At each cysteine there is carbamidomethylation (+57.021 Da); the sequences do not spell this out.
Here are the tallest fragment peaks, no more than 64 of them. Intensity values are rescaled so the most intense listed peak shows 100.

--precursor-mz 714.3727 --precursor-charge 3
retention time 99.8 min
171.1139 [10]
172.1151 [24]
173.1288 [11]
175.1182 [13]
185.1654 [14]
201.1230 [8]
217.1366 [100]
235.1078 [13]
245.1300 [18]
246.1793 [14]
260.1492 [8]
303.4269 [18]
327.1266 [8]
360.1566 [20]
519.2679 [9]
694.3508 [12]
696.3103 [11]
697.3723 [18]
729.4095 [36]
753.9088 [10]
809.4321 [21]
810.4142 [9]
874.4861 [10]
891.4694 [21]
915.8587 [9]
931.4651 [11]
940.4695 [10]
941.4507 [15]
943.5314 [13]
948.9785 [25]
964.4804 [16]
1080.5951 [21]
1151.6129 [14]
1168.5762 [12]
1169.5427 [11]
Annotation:
ion	m/z
a2	217.1366
b2	245.1300
y2	246.1793
b3	360.1566
y5	519.2679
y13++	697.3723
y7	729.4095
y14++	753.9088
y15-NH3++	809.4321
y16++	891.4694
y17-NH3++	940.4695
y9	943.5314
y17++	948.9785
y10	1080.5951
y11	1151.6129
Assignment: MIDFQINQAHTLPLGSEVK
Posterior probability: 0.99
Modifications: none | Formula: C95H153N25O29S | Error: -1.1 ppm | Intensity explained: 59% | Cleavages seen: 10 of 18 | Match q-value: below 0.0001 | From protein: YlqD (BATR1942_05795, A0ABM5LWG3) | Organism: Bacillus atrophaeus | Precursor neutral mass: 2140.096 Da

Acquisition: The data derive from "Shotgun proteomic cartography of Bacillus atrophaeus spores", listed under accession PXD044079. Material from Bacillus atrophaeus ATCC 9372 was analysed. Sample details: strain: ATCC 9372; material: spores; extract: SDS-PAGE single band, trypsin digest. Digest: trypsin. Spectra were acquired on Q Exactive HF.